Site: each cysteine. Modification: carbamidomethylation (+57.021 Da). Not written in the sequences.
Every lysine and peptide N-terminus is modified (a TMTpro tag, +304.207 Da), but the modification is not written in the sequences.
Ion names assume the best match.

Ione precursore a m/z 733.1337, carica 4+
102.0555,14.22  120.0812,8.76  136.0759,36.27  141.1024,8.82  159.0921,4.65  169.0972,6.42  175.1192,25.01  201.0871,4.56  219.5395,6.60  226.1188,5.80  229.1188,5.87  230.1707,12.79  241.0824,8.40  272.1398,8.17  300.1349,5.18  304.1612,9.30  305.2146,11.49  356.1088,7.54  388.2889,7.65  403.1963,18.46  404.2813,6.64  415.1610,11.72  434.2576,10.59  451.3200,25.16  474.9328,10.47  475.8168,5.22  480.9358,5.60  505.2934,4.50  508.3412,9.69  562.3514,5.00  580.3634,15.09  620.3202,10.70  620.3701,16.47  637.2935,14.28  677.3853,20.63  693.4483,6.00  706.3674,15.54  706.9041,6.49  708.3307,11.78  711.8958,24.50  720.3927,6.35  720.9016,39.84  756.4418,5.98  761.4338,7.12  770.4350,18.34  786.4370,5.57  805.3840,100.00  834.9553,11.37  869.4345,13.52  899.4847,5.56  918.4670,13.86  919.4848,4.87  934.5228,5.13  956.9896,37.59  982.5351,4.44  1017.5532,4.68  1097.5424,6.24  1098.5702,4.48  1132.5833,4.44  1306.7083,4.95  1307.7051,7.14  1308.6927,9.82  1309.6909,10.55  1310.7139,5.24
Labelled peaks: y1 = 175.1192 | y2 = 304.1612 | y5 = 637.2935 | y6 = 708.3307 | y7 = 805.3840 | y7^2 = 403.1963 | y8 = 918.4670 | b3^2 = 475.8168 | b7^2 = 677.3853 | b8^2 = 720.9016 | b9^2 = 770.4350 | b10^2 = 834.9553 | b11^2 = 899.4847 | b12^2 = 956.9896 | b8-18^2 = 711.8958 | b9-18^2 = 761.4338 | internal PA-28 = 141.1024 | internal PA = 169.0972 | internal PAG = 226.1188 | internal VE = 229.1188 | immonium E = 102.0555 | immonium F = 120.0812 | tag ion = 305.2146
Candidate sequences: {"KVNSSDNSVEEDVIPAGFEER": "high"}
PTMs: only the fixed ones
Molecular formula: C113[13C]14H203N29[15N]4O45
Bond coverage: 13 of 20
Measured neutral mass: 2928.506 Da
Order not fixed by the main ion series: K1-N3, S4-N7, G17-E19

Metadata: The biological source of the sample is Arabidopsis thaliana. Sample conditions: material: seedlings; medium: MS solid medium. Digestion of the proteins employed trypsin. Setup: Q Exactive HF, HCD.